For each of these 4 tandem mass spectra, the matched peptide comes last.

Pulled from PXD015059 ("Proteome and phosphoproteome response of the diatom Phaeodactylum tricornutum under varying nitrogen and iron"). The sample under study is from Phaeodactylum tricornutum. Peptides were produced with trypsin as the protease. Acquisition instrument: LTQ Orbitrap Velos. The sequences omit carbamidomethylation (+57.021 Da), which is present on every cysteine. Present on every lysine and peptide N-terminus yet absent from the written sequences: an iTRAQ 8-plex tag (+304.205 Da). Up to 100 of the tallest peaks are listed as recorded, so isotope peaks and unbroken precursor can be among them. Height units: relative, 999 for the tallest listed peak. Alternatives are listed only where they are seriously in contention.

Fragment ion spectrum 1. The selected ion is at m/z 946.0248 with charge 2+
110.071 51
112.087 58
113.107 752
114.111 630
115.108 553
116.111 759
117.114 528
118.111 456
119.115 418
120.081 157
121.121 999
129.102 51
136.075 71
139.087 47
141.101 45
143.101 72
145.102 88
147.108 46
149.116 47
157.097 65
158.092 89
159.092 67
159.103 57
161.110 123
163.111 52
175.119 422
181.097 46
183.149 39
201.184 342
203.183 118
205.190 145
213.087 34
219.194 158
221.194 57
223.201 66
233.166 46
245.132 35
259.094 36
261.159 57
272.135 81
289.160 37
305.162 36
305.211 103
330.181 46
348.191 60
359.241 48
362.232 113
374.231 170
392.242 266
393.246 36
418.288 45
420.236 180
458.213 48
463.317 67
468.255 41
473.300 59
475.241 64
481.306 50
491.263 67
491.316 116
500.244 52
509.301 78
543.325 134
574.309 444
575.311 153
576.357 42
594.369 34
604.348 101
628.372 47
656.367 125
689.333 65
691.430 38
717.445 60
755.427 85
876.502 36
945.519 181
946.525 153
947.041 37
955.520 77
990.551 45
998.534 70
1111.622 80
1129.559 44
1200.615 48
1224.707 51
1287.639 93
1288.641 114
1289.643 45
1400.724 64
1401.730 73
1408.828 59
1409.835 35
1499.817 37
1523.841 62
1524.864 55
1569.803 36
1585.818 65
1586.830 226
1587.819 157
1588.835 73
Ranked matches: {"SVLSANNLVDVWNR": "99%"}
Theoretical neutral mass: 1890.0266 Da
Explained intensity: 60%
Species: Phaeodactylum tricornutum
Measured neutral mass: 1890.035 Da
Annotated peaks:
ion	m/z
tag reporter	121.121
tag reporter	116.111
tag reporter	113.107
tag reporter	114.111
tag reporter	115.108
tag reporter	117.114
tag reporter	118.111
y4	574.309
y1	175.119
tag reporter	119.115
b1	392.242
y4 M+1	575.311
b2	491.316
y11 M+1	1288.641
tag ion	305.211
y11	1287.639
y1-NH3	158.092
y2-NH3	272.135
y12 M+1	1401.730
a2	463.317
immonium W	159.092
y5	689.333
y3	475.241
y12	1400.724
b2-H2O	473.300
immonium R-NH3	112.087
y10	1200.615
y3-NH3	458.213
b7	990.551
y11 M+2	1289.643
y9	1129.559
b4	691.430
y13	1499.817
y2	289.160
b1 M+1	393.246
b6	876.502

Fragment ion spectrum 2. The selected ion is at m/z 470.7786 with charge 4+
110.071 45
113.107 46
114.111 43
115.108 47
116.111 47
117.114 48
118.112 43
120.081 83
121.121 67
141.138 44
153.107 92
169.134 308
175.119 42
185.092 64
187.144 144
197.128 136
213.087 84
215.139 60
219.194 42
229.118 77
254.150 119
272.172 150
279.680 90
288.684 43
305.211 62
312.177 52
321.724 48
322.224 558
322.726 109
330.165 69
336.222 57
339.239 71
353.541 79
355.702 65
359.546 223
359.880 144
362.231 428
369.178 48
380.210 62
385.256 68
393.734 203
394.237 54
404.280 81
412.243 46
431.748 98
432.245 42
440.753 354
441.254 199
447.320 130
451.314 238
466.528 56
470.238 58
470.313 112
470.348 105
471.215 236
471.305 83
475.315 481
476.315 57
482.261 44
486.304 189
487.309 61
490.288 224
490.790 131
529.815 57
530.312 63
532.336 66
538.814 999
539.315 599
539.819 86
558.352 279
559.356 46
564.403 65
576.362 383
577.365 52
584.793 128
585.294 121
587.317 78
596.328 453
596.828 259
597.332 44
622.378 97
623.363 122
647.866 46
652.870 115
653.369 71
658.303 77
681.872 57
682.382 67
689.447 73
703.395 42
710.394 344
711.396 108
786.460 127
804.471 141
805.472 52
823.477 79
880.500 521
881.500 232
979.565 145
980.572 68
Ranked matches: {"GLTLDPVGLSHTLPR": "99%"}
Theoretical neutral mass: 1879.0834 Da
Explained intensity: 74%
Species: Phaeodactylum tricornutum
Measured neutral mass: 1879.085 Da
Annotated peaks:
ion	m/z
y10++	538.814
y10++ M+1	539.315
y8	880.500
b2	475.315
y11++	596.328
b1	362.231
b3	576.362
y8++	440.753
y6	710.394
int(PV-CO)	169.134
b3-H2O	558.352
y11++ M+1	596.828
y8 M+1	881.500
y9++	490.288
y10+++	359.546
y8++ M+1	441.254
y4	486.304
y2	272.172
y9	979.565
int(LT-CO)	187.144
y10+++ M+1	359.880
b5	804.471
int(PV)	197.128
y9++ M+1	490.790
a2	447.320
b5-H2O	786.460
y5	623.363
int(PVG)	254.150
y12++	652.870
y6 M+1	711.396
y8-H2O++	431.748
y10++ M+2	539.819
int(DP)	213.087
y7	823.477
y11-H2O++	587.317
int(LD)	229.118
b4	689.447
y12++ M+1	653.369
int(TLD)	330.165
y3	385.256
y9 M+1	980.572
tag reporter	121.121
y6++	355.702
int(DP-CO)	185.092
tag ion	305.211
y4 M+1	487.309
int(LT)	215.139
b2 M+1	476.315
b3 M+1	577.365
b5 M+1	805.472
tag reporter	117.114
int(DPVG)	369.178
tag reporter	116.111
tag reporter	115.108
b3-H2O M+1	559.356
tag reporter	113.107
y7++	412.243
immonium H	110.071
y11++ M+2	597.332
tag reporter	114.111
tag reporter	118.112
y1	175.119
y13++	703.395

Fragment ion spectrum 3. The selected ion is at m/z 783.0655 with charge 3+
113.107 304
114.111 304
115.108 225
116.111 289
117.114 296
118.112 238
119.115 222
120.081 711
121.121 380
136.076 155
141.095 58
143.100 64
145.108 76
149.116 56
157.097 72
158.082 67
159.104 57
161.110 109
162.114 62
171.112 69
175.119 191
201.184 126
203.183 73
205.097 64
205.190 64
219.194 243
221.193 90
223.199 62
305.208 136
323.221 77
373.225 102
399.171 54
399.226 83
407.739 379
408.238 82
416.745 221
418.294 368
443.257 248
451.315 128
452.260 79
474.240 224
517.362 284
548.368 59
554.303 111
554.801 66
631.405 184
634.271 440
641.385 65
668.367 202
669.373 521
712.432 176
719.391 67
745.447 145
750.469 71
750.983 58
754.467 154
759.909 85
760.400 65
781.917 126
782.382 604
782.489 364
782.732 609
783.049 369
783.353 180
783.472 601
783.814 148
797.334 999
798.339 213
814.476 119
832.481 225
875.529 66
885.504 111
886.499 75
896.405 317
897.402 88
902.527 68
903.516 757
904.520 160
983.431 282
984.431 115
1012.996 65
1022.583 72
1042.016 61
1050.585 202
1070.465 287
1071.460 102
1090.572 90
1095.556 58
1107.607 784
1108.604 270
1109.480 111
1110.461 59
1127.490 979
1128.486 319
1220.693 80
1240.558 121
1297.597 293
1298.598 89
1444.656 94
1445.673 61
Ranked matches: {"LVNNSAFGLGSSVYCGNQR": "99%"}
Theoretical neutral mass: 2346.1693 Da
Explained intensity: 57%
Species: Phaeodactylum tricornutum
Measured neutral mass: 2346.175 Da
Annotated peaks:
ion	m/z
y6	797.334
y10	1127.490
b8	1107.607
b6	903.516
y5	634.271
tag reporter	121.121
b1	418.294
y10 M+1	1128.486
y7	896.405
tag reporter	114.111
tag reporter	113.107
tag reporter	117.114
y12	1297.597
tag reporter	116.111
y9	1070.465
b2	517.362
y8	983.431
b8 M+1	1108.604
tag reporter	118.112
b5	832.481
tag reporter	115.108
y4	474.240
tag reporter	119.115
y6 M+1	798.339
b7	1050.585
y1	175.119
b3	631.405
b6 M+1	904.520
immonium Y	136.076
b4	745.447
y11	1240.558
b5-H2O	814.476
y8 M+1	984.431
b6-H2O	885.504
y10-H2O	1109.480
y9 M+1	1071.460
y13	1444.656
b8-NH3	1090.572
y12 M+1	1298.598
y7 M+1	897.402
b9	1220.693
int(GL)	171.112
int(FG)	205.097
y10-NH3	1110.461
y6++	399.171

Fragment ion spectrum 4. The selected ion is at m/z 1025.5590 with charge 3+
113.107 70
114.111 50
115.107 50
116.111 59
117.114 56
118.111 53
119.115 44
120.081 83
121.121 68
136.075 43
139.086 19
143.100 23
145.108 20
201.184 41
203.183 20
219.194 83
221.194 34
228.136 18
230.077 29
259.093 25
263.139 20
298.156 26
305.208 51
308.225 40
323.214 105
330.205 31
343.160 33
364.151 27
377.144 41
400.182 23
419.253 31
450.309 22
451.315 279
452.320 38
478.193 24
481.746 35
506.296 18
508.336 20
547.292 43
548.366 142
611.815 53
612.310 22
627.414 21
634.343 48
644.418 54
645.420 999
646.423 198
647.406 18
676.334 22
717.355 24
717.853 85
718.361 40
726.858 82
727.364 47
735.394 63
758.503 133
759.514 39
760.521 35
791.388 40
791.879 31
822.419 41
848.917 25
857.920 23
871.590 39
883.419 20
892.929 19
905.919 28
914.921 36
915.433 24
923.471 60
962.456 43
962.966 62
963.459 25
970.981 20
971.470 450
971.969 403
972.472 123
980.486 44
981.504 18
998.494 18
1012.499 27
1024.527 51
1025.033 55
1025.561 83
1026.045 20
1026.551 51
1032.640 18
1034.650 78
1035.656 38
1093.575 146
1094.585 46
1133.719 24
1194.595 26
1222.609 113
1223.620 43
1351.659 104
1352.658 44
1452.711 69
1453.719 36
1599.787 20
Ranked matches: {"NSQTSTGLEETFDNLVYLLPPK": "99%"}
Theoretical neutral mass: 3073.6433 Da
Explained intensity: 56%
Species: Phaeodactylum tricornutum
Measured neutral mass: 3073.655 Da
Annotated peaks:
ion	m/z
y3	645.420
y1	451.315
y3 M+1	646.423
b8	1093.575
y2	548.366
y4	758.503
b9	1222.609
y3++	323.214
b10	1351.659
y6	1034.650
tag reporter	113.107
b11	1452.711
tag reporter	121.121
b4	735.394
b6	923.471
tag reporter	116.111
tag reporter	117.114
tag reporter	118.111
tag reporter	114.111
tag reporter	115.107
b3	634.343
b8 M+1	1094.585
tag reporter	119.115
b10 M+1	1352.658
b7	980.486
immonium Y	136.075
b9 M+1	1223.620
b5	822.419
int(FDN)	377.144
y5	871.590
y1 M+1	452.320
y6 M+1	1035.656
b11 M+1	1453.719
int(DNL)	343.160
b1	419.253
int(DN)	230.077
int(TFD)	364.151
int(EE)	259.093
y7	1133.719
int(TFDN)	478.193
y3-H2O	627.414
b12	1599.787
int(VY)	263.139